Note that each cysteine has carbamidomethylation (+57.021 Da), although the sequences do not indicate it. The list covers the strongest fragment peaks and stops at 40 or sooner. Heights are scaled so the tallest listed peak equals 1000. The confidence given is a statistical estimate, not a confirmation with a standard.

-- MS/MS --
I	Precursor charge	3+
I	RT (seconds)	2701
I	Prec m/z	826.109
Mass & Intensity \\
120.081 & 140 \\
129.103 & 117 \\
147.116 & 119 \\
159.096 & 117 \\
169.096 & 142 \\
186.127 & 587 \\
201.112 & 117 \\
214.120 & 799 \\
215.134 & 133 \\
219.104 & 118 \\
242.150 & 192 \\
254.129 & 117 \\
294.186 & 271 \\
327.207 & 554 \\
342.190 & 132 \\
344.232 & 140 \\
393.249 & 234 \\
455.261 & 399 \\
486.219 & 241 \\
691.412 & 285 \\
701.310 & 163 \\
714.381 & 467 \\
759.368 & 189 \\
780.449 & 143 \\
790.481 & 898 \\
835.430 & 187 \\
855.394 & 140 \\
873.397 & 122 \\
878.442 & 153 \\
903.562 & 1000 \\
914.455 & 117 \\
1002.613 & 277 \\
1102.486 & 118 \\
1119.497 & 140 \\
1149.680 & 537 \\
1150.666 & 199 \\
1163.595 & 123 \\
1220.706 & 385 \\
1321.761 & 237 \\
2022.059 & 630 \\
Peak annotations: 120.08 [imm F], 129.10 [y1-H2O+], 186.13 [a2+], 214.12 [b2+], 242.15 [internal LQ], 294.19 [y2+], 327.21 [b3+], 393.25 [y3+], 455.26 [b4+], 486.22 [internal PSSVD], 691.41 [y6+], 790.48 [y7+], 903.56 [y8+], 1149.68 [y10+], 1220.71 [y11+], 1321.76 [y12+], 2022.06 [y19+]
Call: NVLQPSSVDSQTAM(ox)VLVNAIVFK, probability 99%
Chemical formula: C109H182N28O35S
Precursor neutral mass: 2475.305 Da
Order taken from the database: N1-V2, P5-Q11, M14-V15, N18-I20, F22-K23

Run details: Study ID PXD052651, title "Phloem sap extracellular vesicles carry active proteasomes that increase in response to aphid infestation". The sample was sourced from Cucumis melo var. momordica. Conditions of this sample: material: phloem sap extracellular vesicles. The protease used was trypsin. Instrument = TripleTOF 5600.